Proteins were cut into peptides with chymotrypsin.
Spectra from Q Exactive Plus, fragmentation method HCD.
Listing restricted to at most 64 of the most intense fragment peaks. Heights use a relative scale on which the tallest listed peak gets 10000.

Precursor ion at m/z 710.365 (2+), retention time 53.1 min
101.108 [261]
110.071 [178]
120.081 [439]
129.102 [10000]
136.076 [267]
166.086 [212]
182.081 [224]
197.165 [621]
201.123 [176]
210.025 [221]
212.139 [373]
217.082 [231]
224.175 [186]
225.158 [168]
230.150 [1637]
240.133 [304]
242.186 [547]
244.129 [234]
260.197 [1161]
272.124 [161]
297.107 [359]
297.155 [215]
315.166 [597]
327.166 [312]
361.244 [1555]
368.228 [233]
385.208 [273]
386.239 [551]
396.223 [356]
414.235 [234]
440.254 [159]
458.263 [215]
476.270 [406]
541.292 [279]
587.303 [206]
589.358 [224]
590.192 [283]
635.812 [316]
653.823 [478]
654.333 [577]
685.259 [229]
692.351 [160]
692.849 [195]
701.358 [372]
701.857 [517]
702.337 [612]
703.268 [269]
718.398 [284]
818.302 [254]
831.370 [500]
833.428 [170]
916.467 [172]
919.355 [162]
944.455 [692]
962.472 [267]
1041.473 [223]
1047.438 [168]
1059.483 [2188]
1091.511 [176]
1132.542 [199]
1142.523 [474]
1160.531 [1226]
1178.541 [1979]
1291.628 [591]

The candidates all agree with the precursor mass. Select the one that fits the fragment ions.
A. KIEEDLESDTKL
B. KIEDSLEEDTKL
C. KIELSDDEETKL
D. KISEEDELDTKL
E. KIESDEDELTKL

D - KISEEDELDTKL. Totals of matched b and y ions: 10 for A, 9 for B, 7 for C, 17 for D and 11 for E.

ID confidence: near certain, 99%
Annotated peaks:
101.108,a(1)
201.123,internal IS
212.139,internal TK-H2O
217.082,internal SE
224.175,b(2)-H2O
225.158,b(2)-NH3
230.150,internal TK
242.186,b(2)
260.197,y(2)
361.244,y(3)
440.254,b(4)-H2O
458.263,b(4)
476.270,y(4)
587.303,b(5)
589.358,y(5)
635.812,b(11)-H2O++
701.358,precursor-H2O++
701.857,precursor-NH3++
718.398,y(6)
831.370,b(7)
833.428,y(7)
916.467,a(8)
944.455,b(8)
962.472,y(8)
1041.473,b(9)-H2O
1059.483,b(9)
1091.511,y(9)
1132.542,a(10)
1142.523,b(10)-H2O
1160.531,b(10)
1178.541,y(10)
1291.628,y(11)